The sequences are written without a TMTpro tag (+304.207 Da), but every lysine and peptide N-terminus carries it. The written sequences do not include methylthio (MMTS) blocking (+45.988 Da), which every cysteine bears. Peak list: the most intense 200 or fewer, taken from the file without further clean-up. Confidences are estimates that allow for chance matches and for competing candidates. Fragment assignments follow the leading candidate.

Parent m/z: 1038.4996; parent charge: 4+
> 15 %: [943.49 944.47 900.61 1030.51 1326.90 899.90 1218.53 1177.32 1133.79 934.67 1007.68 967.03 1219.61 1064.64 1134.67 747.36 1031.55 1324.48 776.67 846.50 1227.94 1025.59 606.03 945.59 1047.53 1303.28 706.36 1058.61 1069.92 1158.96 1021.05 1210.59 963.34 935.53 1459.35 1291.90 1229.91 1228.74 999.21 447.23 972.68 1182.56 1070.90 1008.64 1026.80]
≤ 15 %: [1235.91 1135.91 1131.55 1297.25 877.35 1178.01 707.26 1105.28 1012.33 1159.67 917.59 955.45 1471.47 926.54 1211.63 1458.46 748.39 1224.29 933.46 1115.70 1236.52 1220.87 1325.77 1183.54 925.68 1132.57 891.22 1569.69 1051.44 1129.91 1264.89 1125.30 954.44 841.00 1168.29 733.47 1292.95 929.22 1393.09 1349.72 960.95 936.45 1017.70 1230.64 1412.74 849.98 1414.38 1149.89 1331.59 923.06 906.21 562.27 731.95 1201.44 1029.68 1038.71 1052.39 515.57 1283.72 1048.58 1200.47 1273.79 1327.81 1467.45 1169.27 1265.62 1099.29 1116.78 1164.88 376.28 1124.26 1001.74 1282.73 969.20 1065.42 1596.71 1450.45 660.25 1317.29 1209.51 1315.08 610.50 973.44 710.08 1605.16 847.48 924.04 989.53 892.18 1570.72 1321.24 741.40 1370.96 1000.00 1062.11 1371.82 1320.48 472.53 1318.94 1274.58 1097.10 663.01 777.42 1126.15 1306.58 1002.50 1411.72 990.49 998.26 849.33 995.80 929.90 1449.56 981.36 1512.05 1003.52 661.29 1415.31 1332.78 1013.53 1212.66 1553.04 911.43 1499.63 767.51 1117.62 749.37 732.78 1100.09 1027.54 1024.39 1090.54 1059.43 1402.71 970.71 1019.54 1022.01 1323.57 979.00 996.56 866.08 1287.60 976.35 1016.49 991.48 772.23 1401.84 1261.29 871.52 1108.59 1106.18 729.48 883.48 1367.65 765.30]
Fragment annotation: 447.23 = y4 | 660.25 = y6 +NV | 747.36 = y7 +S | 943.49 = y9 +PV | 1030.51 = y10 +S | 1131.55 = y11 +T | 1218.53 = y12 +S | 1331.59 = y13 +L | 1105.28 = y22²⁺ | 1133.79 = y23²⁺ +G | 1177.32 = y24²⁺ +S | 1326.90 = y27²⁺ +AQT | 1414.38 = y29²⁺ +SS | 1471.47 = y30²⁺ +N | 376.28 = b1 +A | 562.27 = b2 +W | 733.47 = b4 +GN | 933.46 = b6 +LS | 1047.53 = b7 +N | 1210.59 = b8 +Y | 1411.72 = b10 +NS | 1569.69 = b12 +SA | 899.90 = b14²⁺ +QT | 1467.45 = b26²⁺ | 1182.56 = a8 | 846.50 = b5 or y8 | 748.39 = y7 iso1 | 944.47 = y9 iso1 | 1031.55 = y10 iso1 | 1048.58 = b7 iso1 | 1132.57 = y11 iso1 | 1211.63 = b8 iso1 | 1219.61 = y12 iso1 | 1332.78 = y13 iso1 | 1570.72 = b12 iso1
Possible peptides:
* AWGNLSNYNSSAQTSGASNTTQTSSLSTSPVSNVSNAR (99%)
Mods: only the fixed ones
Elemental formula: C164[13C]7H273N51[15N]2O67
Theoretical neutral mass: 4149.9760 Da
Explained intensity: 31%
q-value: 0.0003
Protein's organism: Homo sapiens
Order taken from the database: G3-N4, L5-S6, Q13-T14, A17-S25, P30-V31, N33-V34, S35-R38

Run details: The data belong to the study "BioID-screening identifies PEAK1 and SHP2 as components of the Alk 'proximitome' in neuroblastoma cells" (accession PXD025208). The sample was sourced from Homo sapiens. Sample conditions: strain: neuroblastoma cell line expressing inducible ALK-BirA*; material: cells; extract: streptavidin pull-down of biotinylated proteins. enzyme=trypsin. Measured on Orbitrap Fusion Lumos (CID). Fragment m/z values are accurate only to about 0.5.